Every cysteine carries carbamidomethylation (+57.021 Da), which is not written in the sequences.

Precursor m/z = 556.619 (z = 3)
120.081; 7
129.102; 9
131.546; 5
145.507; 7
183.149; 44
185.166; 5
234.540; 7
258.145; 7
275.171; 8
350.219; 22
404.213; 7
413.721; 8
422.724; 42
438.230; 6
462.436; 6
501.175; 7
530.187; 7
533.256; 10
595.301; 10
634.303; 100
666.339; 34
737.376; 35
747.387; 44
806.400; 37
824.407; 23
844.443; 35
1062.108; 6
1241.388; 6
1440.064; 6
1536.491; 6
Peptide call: IVHMGGAASPITEEQK
Confidence in the match: confident, 99%
Alternative assignments: -
Calculated monoisotopic mass: 1666.8349 Da
Organism: Synechocystis sp.
Measured neutral mass: 1666.835 Da
What each peak is:
y1-H2O: 129.102
a2: 185.166
y2-NH3: 258.145
y2: 275.171
b3: 350.219
y3: 404.213
y7-H2O++: 413.721
y7++: 422.724
y4: 533.256
b6: 595.301
y5: 634.303
b7: 666.339
b8: 737.376
y6: 747.387
b9-H2O: 806.400
b9: 824.407
y7: 844.443

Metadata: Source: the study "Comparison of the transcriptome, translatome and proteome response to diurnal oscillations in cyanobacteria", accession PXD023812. The sample was sourced from Synechocystis sp. PCC 6803 substr. GT-I. The study asks why oscillating transcription under day-night cycles does not translate into oscillating protein levels in cyanobacteria. Synechocystis sp. PCC 6803 was grown in a turbidostat photobioreactor under an artificial sinusoidal day-night light regime and sampled at five diurnal time points in duplicate. The runs are the shotgun proteomics layer of a transcriptome, translatome and proteome comparison. Sample details: strain: PCC 6803 substrain GT-I; material: cells; medium: BG-11; setting: turbidostat photobioreactor, artificial day-night light regime, 7% CO2. Protein cleavage by trypsin. Instrument: Q Exactive HF, HCD.